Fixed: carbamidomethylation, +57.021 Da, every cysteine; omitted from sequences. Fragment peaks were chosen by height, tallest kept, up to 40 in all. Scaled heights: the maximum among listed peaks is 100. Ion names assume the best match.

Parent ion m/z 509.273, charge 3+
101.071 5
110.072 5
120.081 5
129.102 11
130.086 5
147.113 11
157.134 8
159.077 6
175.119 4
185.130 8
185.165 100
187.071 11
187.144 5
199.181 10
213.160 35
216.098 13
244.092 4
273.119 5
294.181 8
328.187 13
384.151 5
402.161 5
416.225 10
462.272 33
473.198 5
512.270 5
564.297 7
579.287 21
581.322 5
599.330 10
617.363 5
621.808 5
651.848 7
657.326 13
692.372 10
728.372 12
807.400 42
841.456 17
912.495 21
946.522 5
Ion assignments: 185.165 a2; 213.160 b2; 462.272 y4; 912.495 y8; 841.456 y7; 657.326 y12++; 216.098 SQ internal; 728.372 y6; 187.071 AD internal; 147.113 y1; 129.102 y1-H2O; 599.330 y5; 185.130 LA internal; 157.134 LA-CO internal; 294.181 y2; 564.297 y10++; 159.077 AD-CO internal; 621.808 y11++; 512.270 y9-NH3++; 101.071 imm. Q; 110.072 imm. H; 402.161 ADSQ internal; 130.086 y1-NH3; 120.081 imm. F
Potential peptides:
1. VLADSQALEHPAFK - 99%
Calculated mass: 1524.7936 Da; Cleavages seen: 10 of 13; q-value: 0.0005; Taxon: Burkholderia thailandensis; Neutral mass: 1524.797 Da; Residues the ladder does not order: V1-L2, S5-Q6, P11-A12

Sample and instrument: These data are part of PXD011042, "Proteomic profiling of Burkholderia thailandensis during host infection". Species listed for the study: Homo sapiens and Burkholderia thailandensis. Proteolysis: trypsin. Tandem mass spectra were obtained on Q Exactive.